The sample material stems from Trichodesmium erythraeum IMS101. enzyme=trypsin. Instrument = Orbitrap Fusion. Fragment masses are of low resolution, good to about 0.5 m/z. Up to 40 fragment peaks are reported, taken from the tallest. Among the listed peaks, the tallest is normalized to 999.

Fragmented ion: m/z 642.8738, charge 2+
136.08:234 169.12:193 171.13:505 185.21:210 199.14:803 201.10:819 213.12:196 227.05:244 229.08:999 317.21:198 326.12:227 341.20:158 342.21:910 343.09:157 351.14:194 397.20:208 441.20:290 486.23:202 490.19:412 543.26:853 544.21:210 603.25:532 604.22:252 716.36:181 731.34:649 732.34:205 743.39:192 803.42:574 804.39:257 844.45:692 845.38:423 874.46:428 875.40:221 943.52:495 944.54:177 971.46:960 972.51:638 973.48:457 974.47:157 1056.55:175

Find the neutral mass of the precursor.
1283.733 Da, which is the difference m/z − 1.00728 multiplied by 2.

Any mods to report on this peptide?
No modification to report.

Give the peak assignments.
y3 +VAK at 317.21, y5 +PE at 543.26, y7 +ST at 731.34, y8 +L at 844.45, y9 +V at 943.52, y10 +I at 1056.55, b2 +DI at 229.08, b3 +I at 342.21, b4 +V at 441.20, a2 at 201.10, y5 13C at 544.21, y7 13C at 732.34, y8 13C at 845.38, y9 13C at 944.54

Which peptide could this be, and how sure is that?
DIIVLSTPEVAK
Confidence: 0.99

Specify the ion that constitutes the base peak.
The ion b2 accounts for m/z 229.08: the first 2 residues (DI), charge 1+.

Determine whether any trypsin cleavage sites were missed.
There are none.